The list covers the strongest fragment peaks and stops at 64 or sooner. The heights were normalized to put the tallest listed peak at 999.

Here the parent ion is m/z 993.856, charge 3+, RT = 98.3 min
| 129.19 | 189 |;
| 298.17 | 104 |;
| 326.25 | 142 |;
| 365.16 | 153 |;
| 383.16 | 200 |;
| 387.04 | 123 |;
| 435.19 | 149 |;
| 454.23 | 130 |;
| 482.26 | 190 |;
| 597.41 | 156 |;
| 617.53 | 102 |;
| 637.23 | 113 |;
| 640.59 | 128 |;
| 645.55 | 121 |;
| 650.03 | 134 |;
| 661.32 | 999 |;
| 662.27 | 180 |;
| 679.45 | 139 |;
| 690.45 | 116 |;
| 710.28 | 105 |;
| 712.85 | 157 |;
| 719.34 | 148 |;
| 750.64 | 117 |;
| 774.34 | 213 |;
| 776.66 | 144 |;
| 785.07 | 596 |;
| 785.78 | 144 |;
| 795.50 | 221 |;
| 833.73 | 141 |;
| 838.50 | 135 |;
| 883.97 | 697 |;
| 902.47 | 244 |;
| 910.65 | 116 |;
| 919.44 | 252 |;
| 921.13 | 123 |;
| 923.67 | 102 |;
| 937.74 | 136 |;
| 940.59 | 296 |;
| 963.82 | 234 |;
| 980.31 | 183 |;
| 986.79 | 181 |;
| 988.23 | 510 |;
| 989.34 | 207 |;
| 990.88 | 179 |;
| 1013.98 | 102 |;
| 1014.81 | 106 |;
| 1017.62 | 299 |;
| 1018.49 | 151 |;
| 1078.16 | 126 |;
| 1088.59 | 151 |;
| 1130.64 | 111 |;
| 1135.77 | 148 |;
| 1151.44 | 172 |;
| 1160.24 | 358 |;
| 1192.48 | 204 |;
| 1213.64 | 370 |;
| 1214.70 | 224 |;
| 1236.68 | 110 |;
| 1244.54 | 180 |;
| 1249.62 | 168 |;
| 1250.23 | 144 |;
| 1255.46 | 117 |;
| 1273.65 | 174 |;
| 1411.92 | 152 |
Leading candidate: (pyro)-QITGVDLDKFLPTPNINLDKIPEC(cam)QK
Probability correct: 99%
Also possible: none
Modifications: cyclisation to pyroglutamate on the N-terminus and carbamidomethylation on C24
Elemental formula: C133H215N33O42S
Theoretical neutral mass: 2978.5423 Da
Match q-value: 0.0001
Protein match: Manganese catalase (cat, A0A1S1P8D3)
Fragment annotation:
- a(3), 298.17
- b(3), 326.25
- b(4)-H2O, 365.16
- b(4), 383.16
- y(3), 435.19
- a(5), 454.23
- b(5), 482.26
- b(6), 597.41
- y(5), 661.32
- y(5) iso1, 662.27
- y(11)++, 679.45
- b(7), 710.28
- y(18)+++, 719.34
- y(6), 774.34
- y(13)++, 785.07
- y(21)+++, 833.73
- y(15)++, 883.97
- y(7), 902.47
- y(24)+++, 919.44
- y(16)++, 940.59
- p-H2O+++, 988.23
- y(17)++, 1013.98
- y(8), 1017.62
- y(8) iso1, 1018.49
- y(18)++, 1078.16
- y(9), 1130.64
- y(19)++, 1135.77
- b(21)++, 1160.24
- y(20)++, 1192.48
- b(11), 1213.64
- b(11) iso1, 1214.70
- y(10), 1244.54
- y(21)++, 1249.62
- b(23)++, 1273.65

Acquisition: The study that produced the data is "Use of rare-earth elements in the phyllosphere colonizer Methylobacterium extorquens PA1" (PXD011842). This one is from Methylorubrum extorquens PA1. The study examines how rare-earth elements such as La3+ regulate methanol dehydrogenases and other proteins in the phyllosphere bacterium Methylobacterium extorquens PA1. Proteomes of bacteria recovered from Arabidopsis thaliana leaves (in planta) were compared with those of bacteria grown on plates, and La3+-regulated proteins were identified in defined media. The sample: strain: PA1; material: bacterial cells. The proteins underwent trypsin digestion. Recorded with HCD fragmentation (instrument: Orbitrap Fusion). Fragments were measured at unit resolution, so match them within 0.5 m/z.